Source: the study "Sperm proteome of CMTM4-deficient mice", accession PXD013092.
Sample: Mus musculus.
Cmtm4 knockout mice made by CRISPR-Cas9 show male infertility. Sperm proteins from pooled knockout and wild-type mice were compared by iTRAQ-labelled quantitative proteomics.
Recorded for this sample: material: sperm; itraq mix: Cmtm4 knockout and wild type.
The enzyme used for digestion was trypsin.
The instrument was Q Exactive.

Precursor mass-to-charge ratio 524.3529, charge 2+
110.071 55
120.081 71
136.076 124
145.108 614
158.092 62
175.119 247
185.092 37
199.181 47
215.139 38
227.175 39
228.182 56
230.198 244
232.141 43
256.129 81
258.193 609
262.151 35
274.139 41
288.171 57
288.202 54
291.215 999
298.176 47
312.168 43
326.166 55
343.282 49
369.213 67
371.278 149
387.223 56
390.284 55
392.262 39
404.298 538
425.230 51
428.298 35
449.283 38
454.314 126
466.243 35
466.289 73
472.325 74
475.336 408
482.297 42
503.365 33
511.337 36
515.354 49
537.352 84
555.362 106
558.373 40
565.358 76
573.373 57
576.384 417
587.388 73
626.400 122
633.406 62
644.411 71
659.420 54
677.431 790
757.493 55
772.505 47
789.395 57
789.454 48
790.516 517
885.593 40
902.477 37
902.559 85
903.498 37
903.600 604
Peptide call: [+144.1021]-LITTALK[+144.1021]
Est. probability: 0.70
Next best: [+144.1021]-ILTTALK[+144.1021] 0.30
I/L variants: identical fragment masses.
Measured neutral mass: 1046.691 Da
What each peak is for the first candidate: 291.215 y(1) | 404.298 y(2) | 475.336 y(3) | 576.384 y(4) | 677.431 y(5) | 790.516 y(6) | 258.193 b(1) | 371.278 b(2) | 472.325 b(3) | 573.373 b(4) | 644.411 b(5) | 757.493 b(6) | 558.373 y(4)-H2O | 659.420 y(5)-H2O | 772.505 y(6)-H2O | 454.314 b(3)-H2O | 555.362 b(4)-H2O | 626.400 b(5)-H2O | 230.198 a(1) | 343.282 a(2) | 515.354 precursor-H2O^2 | 215.139 int. IT | 256.129 int. TTA-H2O | 274.139 int. TTA | 387.223 int. ITTA | 145.108 cleaved tag